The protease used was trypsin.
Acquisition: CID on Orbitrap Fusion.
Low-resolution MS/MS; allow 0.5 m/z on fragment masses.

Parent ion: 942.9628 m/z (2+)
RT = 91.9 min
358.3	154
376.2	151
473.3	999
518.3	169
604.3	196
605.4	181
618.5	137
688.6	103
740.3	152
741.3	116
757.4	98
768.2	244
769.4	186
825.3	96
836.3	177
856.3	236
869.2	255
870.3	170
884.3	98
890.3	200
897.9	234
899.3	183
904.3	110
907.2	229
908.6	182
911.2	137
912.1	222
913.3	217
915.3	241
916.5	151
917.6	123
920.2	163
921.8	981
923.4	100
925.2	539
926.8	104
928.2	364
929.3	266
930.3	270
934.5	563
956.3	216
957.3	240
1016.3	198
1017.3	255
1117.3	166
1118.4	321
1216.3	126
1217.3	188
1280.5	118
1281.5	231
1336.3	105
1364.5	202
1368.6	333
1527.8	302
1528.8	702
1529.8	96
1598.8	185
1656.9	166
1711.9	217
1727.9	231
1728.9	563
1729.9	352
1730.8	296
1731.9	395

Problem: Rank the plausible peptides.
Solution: [TMT6plex]-QC[Carbamidomethyl]SYTSPYFYALR
Reliability: 0.99

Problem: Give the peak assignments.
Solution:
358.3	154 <b1>
376.2	151 <unknown>
473.3	999 <unknown>
518.3	169 <b2>
604.3	196 <unknown>
605.4	181 <unknown>
618.5	137 <unknown>
688.6	103 <unknown>
740.3	152 <a4>
741.3	116 <unknown>
757.4	98 <unknown>
768.2	244 <b4>
769.4	186 <unknown>
825.3	96 <unknown>
836.3	177 <unknown>
856.3	236 <unknown>
869.2	255 <b5>
870.3	170 <b5 isotope>
884.3	98 <unknown>
890.3	200 <unknown>
897.9	234 <unknown>
899.3	183 <unknown>
904.3	110 <unknown>
907.2	229 <unknown>
908.6	182 <unknown>
911.2	137 <unknown>
912.1	222 <unknown>
913.3	217 <unknown>
915.3	241 <unknown>
916.5	151 <unknown>
917.6	123 <unknown>
920.2	163 <unknown>
921.8	981 <unknown>
923.4	100 <unknown>
925.2	539 <unknown>
926.8	104 <unknown>
928.2	364 <unknown>
929.3	266 <unknown>
930.3	270 <unknown>
934.5	563 <unknown>
956.3	216 <b6>
957.3	240 <unknown>
1016.3	198 <y8>
1017.3	255 <unknown>
1117.3	166 <y9>
1118.4	321 <unknown>
1216.3	126 <b8>
1217.3	188 <unknown>
1280.5	118 <y10>
1281.5	231 <unknown>
1336.3	105 <unknown>
1364.5	202 <unknown>
1368.6	333 <unknown>
1527.8	302 <y12>
1528.8	702 <unknown>
1529.8	96 <unknown>
1598.8	185 <unknown>
1656.9	166 <unknown>
1711.9	217 <unknown>
1727.9	231 <unknown>
1728.9	563 <unknown>
1729.9	352 <unknown>
1730.8	296 <unknown>
1731.9	395 <unknown>

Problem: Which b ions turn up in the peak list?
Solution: b1, b2, b4, b5, b6 and b8.

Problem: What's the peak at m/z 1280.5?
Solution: Peak m/z 1280.5 -> y10: the last 10 residues (YTSPYFYALR), charge 1+.